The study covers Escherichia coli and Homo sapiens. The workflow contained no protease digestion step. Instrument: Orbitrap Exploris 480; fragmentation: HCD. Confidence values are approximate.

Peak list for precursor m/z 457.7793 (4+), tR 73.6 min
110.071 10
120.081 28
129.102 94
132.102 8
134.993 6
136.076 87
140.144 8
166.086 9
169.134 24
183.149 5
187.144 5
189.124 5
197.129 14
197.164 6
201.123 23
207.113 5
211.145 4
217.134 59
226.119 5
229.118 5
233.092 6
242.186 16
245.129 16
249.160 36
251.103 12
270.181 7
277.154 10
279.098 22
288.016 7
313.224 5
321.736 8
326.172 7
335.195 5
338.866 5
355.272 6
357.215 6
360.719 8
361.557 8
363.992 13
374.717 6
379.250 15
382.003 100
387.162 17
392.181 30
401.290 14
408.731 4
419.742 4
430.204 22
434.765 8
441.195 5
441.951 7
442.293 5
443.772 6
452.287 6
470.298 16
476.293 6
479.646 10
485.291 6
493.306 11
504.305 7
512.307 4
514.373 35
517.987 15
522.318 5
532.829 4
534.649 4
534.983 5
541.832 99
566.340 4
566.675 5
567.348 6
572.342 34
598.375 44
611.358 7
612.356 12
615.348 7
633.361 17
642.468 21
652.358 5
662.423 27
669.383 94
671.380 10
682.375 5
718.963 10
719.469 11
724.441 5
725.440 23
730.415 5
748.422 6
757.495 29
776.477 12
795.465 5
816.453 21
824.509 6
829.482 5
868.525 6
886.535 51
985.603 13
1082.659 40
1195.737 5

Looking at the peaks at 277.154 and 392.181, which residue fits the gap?
Measured gap 115.027 versus residue mass 115.027: a match to aspartate (D).

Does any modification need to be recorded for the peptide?
None.

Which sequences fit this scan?
- LYDLKLPVEDKIRII - firm, 99%

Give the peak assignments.
- 541.832: y9++
- 136.076: Y immonium
- 886.535: y7
- 598.375: y10++
- 1082.659: y9
- 249.160: a2
- 514.373: y4
- 572.342: y14+++
- 392.181: b3
- 757.495: y6
- 662.423: y11++
- 169.134: int. PV-CO
- 201.123: int. DL-CO
- 279.098: int. YD
- 642.468: y5
- 633.361: b5
- 242.186: int. LK
- 470.298: int. DLKL
- 379.250: y6++
- 517.987: y13+++
- 197.129: int. PV
- 401.290: y3
- 985.603: y8
- 251.103: int. YD-CO
- 776.477: y13++
- 493.306: y8++
- 719.469: y12++ isotope
- 718.963: y12++
- 277.154: b2
- 479.646: y12+++
- 361.557: y9+++
- 132.102: y1
- 321.736: y5++
- 434.765: y7-H2O++
- 615.348: b5-H2O
- 441.951: y11+++
- 326.172: int. PVE
- 355.272: int. LKL
- 357.215: int. DLK
- 443.772: y7++
- 868.525: y7-H2O
- 1195.737: y10
- 229.118: int. DL
- 313.224: y5-NH3++
- 441.195: int. PVED
- 183.149: int. LP-CO
- 682.375: int. PVEDKI
- 566.675: b14+++ isotope
- 211.145: int. LP
- 532.829: y9-H2O++
- 566.340: b14+++

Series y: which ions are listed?
y1, y3, y4, y5, y6, y7, y8, y9, y10, y11, y12, y13 and y14.

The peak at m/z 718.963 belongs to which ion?
Assignment for m/z 718.963: y12++, i.e. the last 12 residues (LKLPVEDKIRII), charge 2+.